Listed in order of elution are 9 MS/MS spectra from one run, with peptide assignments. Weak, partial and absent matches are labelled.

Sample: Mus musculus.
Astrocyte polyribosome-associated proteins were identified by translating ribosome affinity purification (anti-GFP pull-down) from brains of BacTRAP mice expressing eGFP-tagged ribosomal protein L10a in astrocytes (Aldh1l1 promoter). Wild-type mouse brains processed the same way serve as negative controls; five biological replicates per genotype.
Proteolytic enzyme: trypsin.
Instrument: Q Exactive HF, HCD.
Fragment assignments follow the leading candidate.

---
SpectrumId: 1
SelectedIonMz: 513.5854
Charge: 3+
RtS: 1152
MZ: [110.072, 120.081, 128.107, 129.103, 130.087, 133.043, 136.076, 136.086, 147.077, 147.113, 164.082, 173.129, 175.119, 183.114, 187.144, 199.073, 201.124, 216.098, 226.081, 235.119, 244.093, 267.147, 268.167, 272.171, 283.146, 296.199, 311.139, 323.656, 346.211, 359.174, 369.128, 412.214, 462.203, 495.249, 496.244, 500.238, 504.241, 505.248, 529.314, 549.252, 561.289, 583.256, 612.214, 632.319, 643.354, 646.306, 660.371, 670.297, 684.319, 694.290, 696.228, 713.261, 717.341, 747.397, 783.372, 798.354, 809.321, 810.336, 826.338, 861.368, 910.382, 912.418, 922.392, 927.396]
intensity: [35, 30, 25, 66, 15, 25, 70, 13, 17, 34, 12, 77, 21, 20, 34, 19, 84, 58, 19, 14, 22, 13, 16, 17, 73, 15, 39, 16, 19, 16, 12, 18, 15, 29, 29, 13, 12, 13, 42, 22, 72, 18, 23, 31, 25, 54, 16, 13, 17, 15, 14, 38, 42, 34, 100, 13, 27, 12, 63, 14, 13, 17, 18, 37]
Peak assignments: 147.113 y1; 346.211 y3; 660.371 y6; 747.397 y7; 561.289 b5; 632.319 b6; 129.103 y1-H2O; 130.087 y1-NH3; 861.368 b8-H2O; 133.043 imm(C(cam))
Best match: M[Oxidation]RTGVAC[Carbamidomethyl]SVSQAQK
Confidence: 90%
Competing matches: n/a
PTMs: oxidation on M1 and carbamidomethylation on C7; Elemental formula: C60H107N21O22S2; Bonds covered: 6 of 13; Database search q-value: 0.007

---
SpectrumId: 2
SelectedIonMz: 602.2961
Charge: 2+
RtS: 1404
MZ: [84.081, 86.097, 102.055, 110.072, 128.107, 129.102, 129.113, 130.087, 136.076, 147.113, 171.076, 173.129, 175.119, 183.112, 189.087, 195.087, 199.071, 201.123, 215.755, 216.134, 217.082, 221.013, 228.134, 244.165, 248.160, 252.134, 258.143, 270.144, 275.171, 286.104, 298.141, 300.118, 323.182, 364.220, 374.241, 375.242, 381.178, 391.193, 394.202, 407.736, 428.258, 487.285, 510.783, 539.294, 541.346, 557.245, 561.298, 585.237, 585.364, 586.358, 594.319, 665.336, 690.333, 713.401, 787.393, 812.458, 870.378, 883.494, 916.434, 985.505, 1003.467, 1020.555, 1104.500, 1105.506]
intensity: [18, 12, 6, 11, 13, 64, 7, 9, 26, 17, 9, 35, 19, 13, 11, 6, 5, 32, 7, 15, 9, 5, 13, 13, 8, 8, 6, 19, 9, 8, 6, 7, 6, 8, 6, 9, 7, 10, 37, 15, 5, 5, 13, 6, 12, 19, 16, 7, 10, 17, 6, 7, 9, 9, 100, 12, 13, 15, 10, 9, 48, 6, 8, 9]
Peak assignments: 175.119 y1; 391.193 y3; 561.298 y5; 690.333 y6; 787.393 y7; 394.202 y7^2; 916.434 y8; 1003.467 y9; 201.123 b2; 183.112 b2-H2O; 270.144 b3-H2O; 173.129 a2; 258.143 int(AVS); 298.141 int(PEA); 102.055 imm(E); 129.113 imm(R)
Best match: VTSEPEAVSER
Confidence: 99%
Competing matches: n/a
PTMs: none; Elemental formula: C49H82N14O21; Bonds covered: 7 of 10; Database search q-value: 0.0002

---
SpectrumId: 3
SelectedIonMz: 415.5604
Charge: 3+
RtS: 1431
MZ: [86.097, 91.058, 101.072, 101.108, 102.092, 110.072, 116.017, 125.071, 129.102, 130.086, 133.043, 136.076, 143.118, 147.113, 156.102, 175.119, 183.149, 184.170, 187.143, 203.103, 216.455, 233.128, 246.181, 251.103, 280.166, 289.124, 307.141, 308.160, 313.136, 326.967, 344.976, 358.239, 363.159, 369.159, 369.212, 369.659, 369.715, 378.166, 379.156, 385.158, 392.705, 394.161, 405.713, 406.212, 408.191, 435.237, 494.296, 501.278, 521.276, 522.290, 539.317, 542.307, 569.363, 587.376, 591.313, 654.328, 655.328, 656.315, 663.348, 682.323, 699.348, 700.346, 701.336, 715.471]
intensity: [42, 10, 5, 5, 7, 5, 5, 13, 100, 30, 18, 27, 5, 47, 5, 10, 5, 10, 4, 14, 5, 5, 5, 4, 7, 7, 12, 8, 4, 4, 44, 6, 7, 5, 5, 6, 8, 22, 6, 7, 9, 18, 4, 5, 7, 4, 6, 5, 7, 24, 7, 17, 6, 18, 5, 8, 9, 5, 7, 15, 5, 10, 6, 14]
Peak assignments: 147.113 y1; 435.237 y3; 663.348 y5; 501.278 y8^2; 129.102 y1-H2O; 130.086 y1-NH3; 101.108 a1; 86.097 imm(L/I); 101.072 imm(Q); 133.043 imm(C(cam))
Best match: KDPLQDIC[Carbamidomethyl]KK
Confidence: 90%
Competing matches: n/a
PTMs: carbamidomethylation on C8; Elemental formula: C53H93N15O17S; Bonds covered: 4 of 9; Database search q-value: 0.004

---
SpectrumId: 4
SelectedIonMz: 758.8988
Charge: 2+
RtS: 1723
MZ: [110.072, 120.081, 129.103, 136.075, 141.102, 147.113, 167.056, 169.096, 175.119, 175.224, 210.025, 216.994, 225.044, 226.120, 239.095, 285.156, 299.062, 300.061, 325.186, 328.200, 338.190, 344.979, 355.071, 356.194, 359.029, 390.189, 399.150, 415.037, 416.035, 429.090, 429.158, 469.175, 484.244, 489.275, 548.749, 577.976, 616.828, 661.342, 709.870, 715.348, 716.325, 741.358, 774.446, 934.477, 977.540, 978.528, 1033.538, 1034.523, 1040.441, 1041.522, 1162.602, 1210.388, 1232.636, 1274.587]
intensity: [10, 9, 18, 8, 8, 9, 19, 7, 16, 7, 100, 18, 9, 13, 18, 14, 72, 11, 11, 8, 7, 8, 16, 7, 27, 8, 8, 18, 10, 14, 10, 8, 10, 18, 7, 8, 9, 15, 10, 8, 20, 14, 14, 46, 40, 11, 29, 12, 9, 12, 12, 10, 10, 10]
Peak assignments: 175.119 y1; 774.446 y7; 934.477 y8; 1033.538 y9; 1232.636 y11; 616.828 y11^2; 285.156 b3; 356.194 b4; 484.244 b5; 129.103 a2; 328.200 a4
Best match: VGQAQVC[Carbamidomethyl]GSVLKDR
Confidence: 90%
Competing matches: n/a
PTMs: carbamidomethylation on C7; Elemental formula: C62H109N21O21S; Bonds covered: 6 of 13; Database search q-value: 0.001

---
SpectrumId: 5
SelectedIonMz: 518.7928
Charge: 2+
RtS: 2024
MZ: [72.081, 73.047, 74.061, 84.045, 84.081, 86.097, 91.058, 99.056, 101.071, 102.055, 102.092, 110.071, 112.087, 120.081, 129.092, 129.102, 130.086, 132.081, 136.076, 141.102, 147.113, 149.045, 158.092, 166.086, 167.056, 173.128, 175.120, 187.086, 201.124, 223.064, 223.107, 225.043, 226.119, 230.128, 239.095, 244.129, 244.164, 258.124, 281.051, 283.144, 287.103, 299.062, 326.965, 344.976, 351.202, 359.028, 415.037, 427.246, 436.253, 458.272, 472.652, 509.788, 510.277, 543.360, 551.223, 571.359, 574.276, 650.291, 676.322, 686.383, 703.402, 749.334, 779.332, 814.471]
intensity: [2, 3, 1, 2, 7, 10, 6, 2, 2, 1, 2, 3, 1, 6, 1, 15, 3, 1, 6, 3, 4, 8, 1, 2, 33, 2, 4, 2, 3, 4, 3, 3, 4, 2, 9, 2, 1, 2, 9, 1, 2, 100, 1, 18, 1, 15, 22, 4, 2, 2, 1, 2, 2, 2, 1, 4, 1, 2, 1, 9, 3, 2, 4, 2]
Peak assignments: 166.086 y1; 223.107 y2; 351.202 y3; 458.272 b4; 571.359 b5; 686.383 b6; 814.471 b7; 436.253 b8^2; 427.246 b8-H2O^2; 543.360 a5; 509.788 prec-H2O^2; 510.277 prec-NH3^2; 74.061 imm(T); 84.081 imm(K-NH3); 86.097 imm(L/I); 112.087 imm(R-NH3); 120.081 imm(F)
Best match: RTLSIDKGF
Confidence: 90%
Competing matches: n/a
PTMs: none; Elemental formula: C46H77N13O14; Bonds covered: 5 of 8; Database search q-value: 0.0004

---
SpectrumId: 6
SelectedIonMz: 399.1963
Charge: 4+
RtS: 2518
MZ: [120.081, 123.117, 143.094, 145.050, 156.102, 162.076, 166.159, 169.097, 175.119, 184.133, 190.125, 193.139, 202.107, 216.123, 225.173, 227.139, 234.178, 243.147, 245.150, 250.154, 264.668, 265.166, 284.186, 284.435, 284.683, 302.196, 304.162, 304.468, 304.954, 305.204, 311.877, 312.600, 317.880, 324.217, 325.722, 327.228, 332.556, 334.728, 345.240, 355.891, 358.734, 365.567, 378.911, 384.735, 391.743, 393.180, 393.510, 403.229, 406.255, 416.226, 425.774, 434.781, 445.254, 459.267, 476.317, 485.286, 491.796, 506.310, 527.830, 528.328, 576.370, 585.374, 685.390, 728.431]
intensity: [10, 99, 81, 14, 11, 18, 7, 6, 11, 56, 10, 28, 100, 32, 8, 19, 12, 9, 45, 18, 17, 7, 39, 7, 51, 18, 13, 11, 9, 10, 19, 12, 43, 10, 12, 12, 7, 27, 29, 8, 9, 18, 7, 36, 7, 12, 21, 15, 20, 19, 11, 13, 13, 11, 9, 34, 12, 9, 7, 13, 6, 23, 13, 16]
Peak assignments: 175.119 y1; 304.162 y2; 403.229 y3; 120.081 imm(F)
Best match: IC[Carbamidomethyl]FYHHFSVVER
Confidence: 90%
Competing matches: n/a
PTMs: carbamidomethylation on C2; Elemental formula: C74H104N20O18S; Bonds covered: 3 of 11; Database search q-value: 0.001

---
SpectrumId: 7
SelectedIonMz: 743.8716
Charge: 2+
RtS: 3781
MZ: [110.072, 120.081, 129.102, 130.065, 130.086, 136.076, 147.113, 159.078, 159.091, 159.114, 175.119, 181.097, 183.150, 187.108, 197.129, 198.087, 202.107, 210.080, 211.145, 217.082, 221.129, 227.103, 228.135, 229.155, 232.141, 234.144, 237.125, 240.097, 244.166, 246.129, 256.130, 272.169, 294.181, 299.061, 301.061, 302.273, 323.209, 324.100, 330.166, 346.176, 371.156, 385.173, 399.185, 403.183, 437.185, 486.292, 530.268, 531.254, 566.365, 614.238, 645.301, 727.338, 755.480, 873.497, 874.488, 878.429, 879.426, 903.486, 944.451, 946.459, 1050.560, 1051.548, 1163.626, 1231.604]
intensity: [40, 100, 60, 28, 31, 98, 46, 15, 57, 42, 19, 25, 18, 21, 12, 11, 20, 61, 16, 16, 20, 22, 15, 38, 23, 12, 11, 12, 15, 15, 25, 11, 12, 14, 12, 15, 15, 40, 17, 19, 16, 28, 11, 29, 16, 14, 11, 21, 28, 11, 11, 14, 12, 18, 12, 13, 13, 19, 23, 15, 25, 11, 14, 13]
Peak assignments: 147.113 y1; 234.144 y2; 903.486 y9; 1050.560 y10; 1163.626 y11; 324.100 b2; 437.185 b3; 129.102 y1-H2O; 130.086 y1-NH3; 120.081 imm(F); 136.076 imm(Y)
Best match: YC[Carbamidomethyl]LFGNNVTLASK
Confidence: 90%
Competing matches: n/a
PTMs: carbamidomethylation on C2; Elemental formula: C66H103N17O20S; Bonds covered: 5 of 12; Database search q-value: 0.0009

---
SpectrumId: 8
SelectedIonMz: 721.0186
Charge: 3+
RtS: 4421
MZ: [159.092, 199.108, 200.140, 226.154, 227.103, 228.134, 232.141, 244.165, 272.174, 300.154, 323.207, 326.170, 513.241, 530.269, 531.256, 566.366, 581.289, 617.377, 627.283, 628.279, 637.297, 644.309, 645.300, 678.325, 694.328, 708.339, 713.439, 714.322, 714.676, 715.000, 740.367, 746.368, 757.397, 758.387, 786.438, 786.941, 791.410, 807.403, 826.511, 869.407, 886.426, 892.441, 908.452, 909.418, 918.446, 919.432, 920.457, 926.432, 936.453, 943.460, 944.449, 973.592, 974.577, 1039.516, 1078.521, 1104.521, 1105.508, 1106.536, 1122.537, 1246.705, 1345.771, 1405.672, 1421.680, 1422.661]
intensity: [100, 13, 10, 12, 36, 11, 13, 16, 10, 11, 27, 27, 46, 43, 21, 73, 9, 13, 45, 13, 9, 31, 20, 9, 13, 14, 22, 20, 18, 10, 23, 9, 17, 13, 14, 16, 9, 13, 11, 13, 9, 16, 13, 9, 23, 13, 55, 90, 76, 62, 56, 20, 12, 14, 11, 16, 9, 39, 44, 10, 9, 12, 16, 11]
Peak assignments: 1122.537 y9; 1421.680 y12; 943.460 y16^2; 678.325 y17^3; 627.283 b5; 740.367 b6; 926.432 b8; 1039.516 b9; 1104.521 y9-H2O; 1105.508 y9-NH3; 909.418 b8-NH3; 715.000 prec-H2O^3; 300.154 int(IAD); 159.092 imm(W)
Best match: QM[Oxidation]TLHIADLC[Carbamidomethyl]LGTDKDWK
Confidence: 75%
Competing matches: n/a

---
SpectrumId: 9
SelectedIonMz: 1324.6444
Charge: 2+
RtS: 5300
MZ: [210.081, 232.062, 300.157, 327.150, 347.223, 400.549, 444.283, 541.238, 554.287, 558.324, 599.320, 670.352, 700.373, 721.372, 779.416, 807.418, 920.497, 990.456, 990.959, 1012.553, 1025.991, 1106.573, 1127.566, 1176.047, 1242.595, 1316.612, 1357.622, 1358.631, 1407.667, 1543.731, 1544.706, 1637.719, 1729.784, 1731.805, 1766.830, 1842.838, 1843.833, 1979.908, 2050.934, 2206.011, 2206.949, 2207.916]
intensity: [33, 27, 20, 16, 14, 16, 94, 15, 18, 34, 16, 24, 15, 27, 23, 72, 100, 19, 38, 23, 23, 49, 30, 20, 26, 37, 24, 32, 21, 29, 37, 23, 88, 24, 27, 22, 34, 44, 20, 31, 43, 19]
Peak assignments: 347.223 y3; 444.283 y4; 558.324 y5; 1012.553 y8; 1127.566 y9; 1242.595 y10; 300.157 b3; 599.320 b5; 670.352 b6; 807.418 b7; 920.497 b8; 1106.573 b9; 779.416 a7
Best match: GLEWLAHIWWNDDKYYNPSLK
Confidence: 99%
Competing matches: n/a
PTMs: none; Elemental formula: C127H174N30O33; Bonds covered: 12 of 20; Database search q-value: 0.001